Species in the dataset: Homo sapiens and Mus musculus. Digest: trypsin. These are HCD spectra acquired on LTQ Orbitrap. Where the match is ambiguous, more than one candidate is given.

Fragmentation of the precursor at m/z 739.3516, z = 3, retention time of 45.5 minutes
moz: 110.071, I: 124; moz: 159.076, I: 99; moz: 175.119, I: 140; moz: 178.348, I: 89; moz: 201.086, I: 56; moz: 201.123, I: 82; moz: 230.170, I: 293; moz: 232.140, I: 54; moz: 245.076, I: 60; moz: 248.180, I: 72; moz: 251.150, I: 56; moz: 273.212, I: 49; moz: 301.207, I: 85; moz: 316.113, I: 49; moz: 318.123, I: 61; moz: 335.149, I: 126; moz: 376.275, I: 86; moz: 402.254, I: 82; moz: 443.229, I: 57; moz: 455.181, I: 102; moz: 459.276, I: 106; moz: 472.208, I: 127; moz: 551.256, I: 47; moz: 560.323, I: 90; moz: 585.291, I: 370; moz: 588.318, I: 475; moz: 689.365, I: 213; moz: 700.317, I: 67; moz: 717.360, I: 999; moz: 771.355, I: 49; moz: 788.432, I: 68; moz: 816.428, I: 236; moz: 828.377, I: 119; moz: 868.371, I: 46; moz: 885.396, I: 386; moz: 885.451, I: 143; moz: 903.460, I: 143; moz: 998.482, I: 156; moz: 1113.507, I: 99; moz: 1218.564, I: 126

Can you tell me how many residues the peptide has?
19 amino acid residues.

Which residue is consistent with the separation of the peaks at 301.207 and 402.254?
It works out to 101.047, which fits threonine (T) (residue mass 101.048).

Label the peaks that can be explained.
717.36 is b_5, 588.32 is b_4, 885.40 is y_8, 585.29 is y_4, 230.17 is cleaved tag, 816.43 is b_6, 689.37 is a_5, 998.48 is y_9, 885.45 is b_7-18, 903.46 is b_7, 175.12 is y_1, 472.21 is y_3, 335.15 is y_2, 1218.56 is b_10, 110.07 is imm. H, 828.38 is y_7, 459.28 is b_3, 455.18 is y_3-17, 1113.51 is y_10, 159.08 is internal TG, 560.32 is a_4, 301.21 is b_1, 402.25 is b_2, 788.43 is a_6, 700.32 is y_5, 318.12 is y_2-17, 245.08 is internal ED, 251.15 is internal LH, 201.09 is internal AE, 273.21 is a_1, 316.11 is internal GEE, 771.36 is y_6, 868.37 is y_8-17

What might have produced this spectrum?
(+229.16)-ATGEEVSAEDLGGADLHC(+57.02)R
Match confidence: firm